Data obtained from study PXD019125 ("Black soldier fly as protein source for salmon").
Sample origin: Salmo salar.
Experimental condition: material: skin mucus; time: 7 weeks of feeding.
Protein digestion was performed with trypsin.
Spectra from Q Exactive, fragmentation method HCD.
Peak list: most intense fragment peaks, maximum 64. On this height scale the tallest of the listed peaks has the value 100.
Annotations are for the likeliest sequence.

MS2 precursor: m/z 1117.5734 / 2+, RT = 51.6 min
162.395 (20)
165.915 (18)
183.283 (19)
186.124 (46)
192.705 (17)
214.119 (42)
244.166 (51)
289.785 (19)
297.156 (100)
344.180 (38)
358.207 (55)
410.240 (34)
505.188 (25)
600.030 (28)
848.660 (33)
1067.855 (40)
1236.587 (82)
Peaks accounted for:
a2: 186.12
b2: 214.12
y2: 244.17
b3-H2O: 297.16
int. TIE: 344.18
y3: 358.21
b4-H2O: 410.24
y10: 1236.59
Hits:
  NVTIEITNLTNNYC[+57.0215]LINPK: 60%
  none of these: 40%
Measured neutral mass: 2233.132 Da